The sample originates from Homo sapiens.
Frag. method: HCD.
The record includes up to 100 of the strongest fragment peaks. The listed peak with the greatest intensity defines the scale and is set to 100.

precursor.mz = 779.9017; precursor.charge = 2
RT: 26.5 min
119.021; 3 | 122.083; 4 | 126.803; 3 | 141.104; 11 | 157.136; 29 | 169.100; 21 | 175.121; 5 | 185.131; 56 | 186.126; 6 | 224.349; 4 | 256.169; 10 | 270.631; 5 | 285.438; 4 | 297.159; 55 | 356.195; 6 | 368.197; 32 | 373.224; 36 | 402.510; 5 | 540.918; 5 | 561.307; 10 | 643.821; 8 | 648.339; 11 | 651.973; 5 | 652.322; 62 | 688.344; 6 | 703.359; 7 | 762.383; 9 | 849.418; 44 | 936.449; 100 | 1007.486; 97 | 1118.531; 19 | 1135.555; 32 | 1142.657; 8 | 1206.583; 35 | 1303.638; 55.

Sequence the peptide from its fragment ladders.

With m/z 779.9017 and charge 2+, the precursor has a neutral mass of 1557.789 Da.

Starting from water plus a proton (19.018), the y series reads from the C-terminus:
y1 175.121: +156.103 = R
y3 373.224: +198.103 = tentatively P + T, order unknown
y5 561.307: +188.083 = tentatively S + T, order unknown
y6 648.339: +87.032 = S
y7 762.383: +114.044 = N
y8 849.418: +87.035 = S
y9 936.449: +87.031 = S
y10 1007.486: +71.037 = A
y11 1135.555: +128.069 = Q
y12 1206.583: +71.028 = A
y13 1303.638: +97.055 = P
From the last y ion up to MH+: 255.16 = tentatively R + V, order unknown

b ions read from the N-terminal end; the starting point is a proton (1.007):
b2 185.131: +184.124 = tentatively A + L/I, order unknown
b3 256.169: +71.038 = A

So far the sequence reads {184.124}APAQASSNS{188.083}{198.103}R, with masses in place of the unread parts.

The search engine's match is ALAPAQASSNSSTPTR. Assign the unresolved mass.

AL weighs 184.121, for the gap of 184.124.
ST weighs 188.080, for the gap of 188.083.
PT weighs 198.100, for the gap of 198.103.
Calculated mass 1557.775 Da; observed 1557.789 Da.

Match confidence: confident, 99%
Assigned peaks: y1 at 175.121; y3 at 373.224; y5 at 561.307; y6 at 648.339; y7 at 762.383; y8 at 849.418; y9 at 936.449; y10 at 1007.486; y11 at 1135.555; y12 at 1206.583; y13 at 1303.638; y13++ at 652.322; b2 at 185.131; b3 at 256.169; y3-NH3 at 356.195; y11-NH3 at 1118.531; a2 at 157.136; AP-CO internal at 141.104; AP internal at 169.100; PAQ internal at 297.159; APAQ internal at 368.197